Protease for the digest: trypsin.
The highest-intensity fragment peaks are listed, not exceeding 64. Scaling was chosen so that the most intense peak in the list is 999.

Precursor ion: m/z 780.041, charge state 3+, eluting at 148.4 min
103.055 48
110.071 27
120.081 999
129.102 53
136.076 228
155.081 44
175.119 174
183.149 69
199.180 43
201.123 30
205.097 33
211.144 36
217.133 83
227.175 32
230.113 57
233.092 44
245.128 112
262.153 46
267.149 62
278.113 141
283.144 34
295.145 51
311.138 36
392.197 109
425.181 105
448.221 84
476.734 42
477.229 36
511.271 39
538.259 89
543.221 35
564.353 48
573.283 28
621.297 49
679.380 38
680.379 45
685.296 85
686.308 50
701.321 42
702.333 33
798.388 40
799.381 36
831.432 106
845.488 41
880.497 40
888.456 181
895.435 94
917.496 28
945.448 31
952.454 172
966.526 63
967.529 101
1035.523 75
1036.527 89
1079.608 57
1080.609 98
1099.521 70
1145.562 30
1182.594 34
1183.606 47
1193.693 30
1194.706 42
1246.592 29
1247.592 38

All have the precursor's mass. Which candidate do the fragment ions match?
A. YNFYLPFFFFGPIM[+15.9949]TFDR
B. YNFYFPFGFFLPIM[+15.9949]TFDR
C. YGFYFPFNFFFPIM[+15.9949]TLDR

The answer is A.

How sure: secure, 99%
Peak labels:
120.081  immonium F
136.076  immonium Y
888.456  y8-64
175.119  y1
952.454  y8
278.113  b2
245.128  internal PF
392.197  internal PFF
831.432  y7-64
425.181  b3
895.435  y7
1036.527  y9-64 M+1
538.259  y4
685.296  y5
448.221  y7^2
217.133  internal PF-28
1035.523  y9-64
1099.521  y9
183.149  internal LP-28
267.149  internal FF-28
295.145  internal FF
621.297  y5-64
1183.606  y10-64 M+1
155.081  internal GP
476.734  y8^2
701.321  b5
798.388  b6
1247.592  y10 M+1
311.138  internal FY
211.144  internal LP
283.144  internal FY-28
1182.594  y10-64
205.097  internal FG
945.448  b7
1246.592  y10
Probable co-eluting peptide: TQTGNNTTVNIIISTVDYLLR (3+), giving b2 230.113, y4 564.353, y5 679.380, y8 966.526, y9 1079.608